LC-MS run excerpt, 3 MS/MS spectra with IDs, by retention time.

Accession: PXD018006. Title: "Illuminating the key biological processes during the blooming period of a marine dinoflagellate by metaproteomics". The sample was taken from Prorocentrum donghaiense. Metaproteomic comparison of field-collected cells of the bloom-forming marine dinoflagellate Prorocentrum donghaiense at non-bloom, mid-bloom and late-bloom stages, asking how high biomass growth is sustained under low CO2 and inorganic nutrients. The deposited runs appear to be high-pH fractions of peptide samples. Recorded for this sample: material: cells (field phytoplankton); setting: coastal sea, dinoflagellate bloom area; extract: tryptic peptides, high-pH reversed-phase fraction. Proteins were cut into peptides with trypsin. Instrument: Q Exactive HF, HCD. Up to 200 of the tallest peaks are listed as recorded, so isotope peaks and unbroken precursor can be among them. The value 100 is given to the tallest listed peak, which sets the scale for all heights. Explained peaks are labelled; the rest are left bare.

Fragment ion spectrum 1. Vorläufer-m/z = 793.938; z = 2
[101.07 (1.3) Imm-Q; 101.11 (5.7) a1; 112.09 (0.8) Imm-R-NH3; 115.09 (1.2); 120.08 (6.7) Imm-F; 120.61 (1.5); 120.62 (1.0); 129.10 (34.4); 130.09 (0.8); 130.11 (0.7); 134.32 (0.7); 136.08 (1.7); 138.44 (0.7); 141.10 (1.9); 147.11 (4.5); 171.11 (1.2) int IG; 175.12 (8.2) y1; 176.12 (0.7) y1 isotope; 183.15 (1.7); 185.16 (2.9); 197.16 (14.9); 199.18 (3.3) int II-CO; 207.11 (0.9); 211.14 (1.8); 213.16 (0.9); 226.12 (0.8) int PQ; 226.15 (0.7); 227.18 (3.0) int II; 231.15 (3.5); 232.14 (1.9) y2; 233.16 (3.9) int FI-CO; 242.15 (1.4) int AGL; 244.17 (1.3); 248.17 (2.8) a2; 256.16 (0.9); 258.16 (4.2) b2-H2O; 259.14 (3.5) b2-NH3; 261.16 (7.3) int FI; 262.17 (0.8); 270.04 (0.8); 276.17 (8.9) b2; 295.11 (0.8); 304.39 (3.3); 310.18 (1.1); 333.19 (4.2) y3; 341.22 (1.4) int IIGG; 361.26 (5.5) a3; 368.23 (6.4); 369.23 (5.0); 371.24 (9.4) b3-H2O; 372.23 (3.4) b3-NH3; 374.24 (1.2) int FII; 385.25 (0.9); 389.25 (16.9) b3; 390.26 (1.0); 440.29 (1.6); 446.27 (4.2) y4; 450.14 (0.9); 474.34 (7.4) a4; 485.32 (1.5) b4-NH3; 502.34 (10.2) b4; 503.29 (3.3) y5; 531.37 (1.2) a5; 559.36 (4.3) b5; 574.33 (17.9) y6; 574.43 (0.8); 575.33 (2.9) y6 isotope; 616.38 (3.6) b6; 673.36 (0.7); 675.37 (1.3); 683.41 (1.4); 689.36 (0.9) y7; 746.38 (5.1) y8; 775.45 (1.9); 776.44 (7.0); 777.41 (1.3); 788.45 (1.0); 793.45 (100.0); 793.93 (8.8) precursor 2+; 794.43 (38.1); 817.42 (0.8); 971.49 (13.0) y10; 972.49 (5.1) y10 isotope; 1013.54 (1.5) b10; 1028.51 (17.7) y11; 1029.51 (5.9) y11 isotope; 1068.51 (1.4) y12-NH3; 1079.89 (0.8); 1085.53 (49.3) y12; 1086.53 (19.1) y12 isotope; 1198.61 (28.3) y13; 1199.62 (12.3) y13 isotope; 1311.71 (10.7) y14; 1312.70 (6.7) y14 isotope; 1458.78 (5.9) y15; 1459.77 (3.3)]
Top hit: KFIIGGPQGDAGLTGR
How sure: secure

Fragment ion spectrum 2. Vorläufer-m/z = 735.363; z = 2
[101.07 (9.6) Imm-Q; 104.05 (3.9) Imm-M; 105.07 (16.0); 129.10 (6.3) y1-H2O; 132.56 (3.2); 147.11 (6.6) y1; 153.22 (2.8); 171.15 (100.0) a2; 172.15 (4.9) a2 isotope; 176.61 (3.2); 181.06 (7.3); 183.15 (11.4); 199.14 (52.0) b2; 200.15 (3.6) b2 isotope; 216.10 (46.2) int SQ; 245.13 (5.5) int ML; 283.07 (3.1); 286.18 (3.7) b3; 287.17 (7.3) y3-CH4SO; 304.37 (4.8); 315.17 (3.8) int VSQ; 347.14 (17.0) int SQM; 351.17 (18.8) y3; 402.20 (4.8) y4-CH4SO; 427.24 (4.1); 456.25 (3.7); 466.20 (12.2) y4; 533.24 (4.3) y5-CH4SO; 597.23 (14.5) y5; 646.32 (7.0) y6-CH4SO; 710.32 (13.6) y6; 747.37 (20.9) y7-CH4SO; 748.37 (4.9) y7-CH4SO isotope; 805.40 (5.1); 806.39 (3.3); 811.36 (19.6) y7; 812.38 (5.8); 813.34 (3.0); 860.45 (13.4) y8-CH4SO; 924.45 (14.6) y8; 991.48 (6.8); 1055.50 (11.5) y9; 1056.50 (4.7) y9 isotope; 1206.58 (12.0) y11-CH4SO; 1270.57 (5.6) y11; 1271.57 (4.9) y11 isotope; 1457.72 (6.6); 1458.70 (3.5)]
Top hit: VVSQMLTLMDGM[+15.9949]K picked at isotope +1
How sure: secure

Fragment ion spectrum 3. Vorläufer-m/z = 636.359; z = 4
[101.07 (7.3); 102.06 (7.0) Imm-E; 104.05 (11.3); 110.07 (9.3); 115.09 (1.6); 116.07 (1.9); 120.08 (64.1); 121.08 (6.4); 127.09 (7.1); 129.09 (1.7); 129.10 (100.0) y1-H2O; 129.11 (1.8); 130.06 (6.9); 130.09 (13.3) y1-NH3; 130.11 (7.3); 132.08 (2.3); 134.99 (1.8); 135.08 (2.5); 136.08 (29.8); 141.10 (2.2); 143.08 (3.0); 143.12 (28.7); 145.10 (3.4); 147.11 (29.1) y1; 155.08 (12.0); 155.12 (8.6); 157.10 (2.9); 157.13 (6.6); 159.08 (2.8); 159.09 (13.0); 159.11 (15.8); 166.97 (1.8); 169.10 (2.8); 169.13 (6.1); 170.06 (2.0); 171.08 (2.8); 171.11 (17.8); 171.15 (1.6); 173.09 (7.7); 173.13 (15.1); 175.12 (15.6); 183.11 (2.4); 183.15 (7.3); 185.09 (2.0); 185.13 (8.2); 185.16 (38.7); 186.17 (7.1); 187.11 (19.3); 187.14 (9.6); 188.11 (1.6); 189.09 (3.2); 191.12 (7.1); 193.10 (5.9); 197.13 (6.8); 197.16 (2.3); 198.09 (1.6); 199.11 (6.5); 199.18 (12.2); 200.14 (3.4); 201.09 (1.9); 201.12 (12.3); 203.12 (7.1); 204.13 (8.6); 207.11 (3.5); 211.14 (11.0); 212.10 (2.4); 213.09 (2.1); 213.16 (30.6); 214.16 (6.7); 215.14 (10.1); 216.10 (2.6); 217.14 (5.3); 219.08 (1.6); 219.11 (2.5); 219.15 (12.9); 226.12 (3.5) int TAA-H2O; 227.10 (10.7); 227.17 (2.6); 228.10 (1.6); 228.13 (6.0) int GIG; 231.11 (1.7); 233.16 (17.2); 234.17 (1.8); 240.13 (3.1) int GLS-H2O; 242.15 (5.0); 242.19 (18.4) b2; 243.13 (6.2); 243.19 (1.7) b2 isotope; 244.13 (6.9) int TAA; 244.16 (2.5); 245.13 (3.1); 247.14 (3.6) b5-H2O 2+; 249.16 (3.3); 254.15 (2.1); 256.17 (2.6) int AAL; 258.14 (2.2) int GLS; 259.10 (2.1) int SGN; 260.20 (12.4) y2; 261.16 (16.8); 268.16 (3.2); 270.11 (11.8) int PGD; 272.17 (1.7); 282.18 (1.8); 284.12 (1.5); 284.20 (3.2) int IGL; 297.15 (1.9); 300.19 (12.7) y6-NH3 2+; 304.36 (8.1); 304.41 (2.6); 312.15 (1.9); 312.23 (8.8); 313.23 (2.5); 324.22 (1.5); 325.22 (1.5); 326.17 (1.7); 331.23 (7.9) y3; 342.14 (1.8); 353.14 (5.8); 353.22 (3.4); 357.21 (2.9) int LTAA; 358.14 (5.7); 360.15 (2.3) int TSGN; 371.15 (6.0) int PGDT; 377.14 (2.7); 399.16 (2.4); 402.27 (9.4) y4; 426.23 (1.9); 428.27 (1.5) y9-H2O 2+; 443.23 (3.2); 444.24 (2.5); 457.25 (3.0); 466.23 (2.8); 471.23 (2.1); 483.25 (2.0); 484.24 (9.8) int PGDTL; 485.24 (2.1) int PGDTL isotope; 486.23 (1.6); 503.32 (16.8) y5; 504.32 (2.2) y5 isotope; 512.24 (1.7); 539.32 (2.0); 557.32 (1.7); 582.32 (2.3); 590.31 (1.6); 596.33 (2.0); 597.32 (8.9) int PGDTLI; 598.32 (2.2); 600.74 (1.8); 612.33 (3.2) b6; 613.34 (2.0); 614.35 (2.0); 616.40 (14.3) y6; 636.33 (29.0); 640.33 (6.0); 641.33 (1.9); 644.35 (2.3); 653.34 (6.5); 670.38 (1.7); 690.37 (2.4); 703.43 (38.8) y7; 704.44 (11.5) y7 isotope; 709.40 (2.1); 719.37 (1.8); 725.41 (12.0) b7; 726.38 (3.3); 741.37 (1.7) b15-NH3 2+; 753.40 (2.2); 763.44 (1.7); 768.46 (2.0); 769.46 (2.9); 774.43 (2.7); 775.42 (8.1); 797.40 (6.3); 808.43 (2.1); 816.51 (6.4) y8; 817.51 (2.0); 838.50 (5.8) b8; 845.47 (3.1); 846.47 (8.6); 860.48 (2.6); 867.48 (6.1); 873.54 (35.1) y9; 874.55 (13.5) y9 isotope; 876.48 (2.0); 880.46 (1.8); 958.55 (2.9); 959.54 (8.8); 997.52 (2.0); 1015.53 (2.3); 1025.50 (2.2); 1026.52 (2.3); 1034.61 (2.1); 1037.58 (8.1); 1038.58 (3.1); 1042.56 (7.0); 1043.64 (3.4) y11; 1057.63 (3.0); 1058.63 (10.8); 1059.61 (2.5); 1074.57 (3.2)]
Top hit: IKPGDTLIEATSGNTGIGLSLTAALK picked at isotope +1
How sure: probable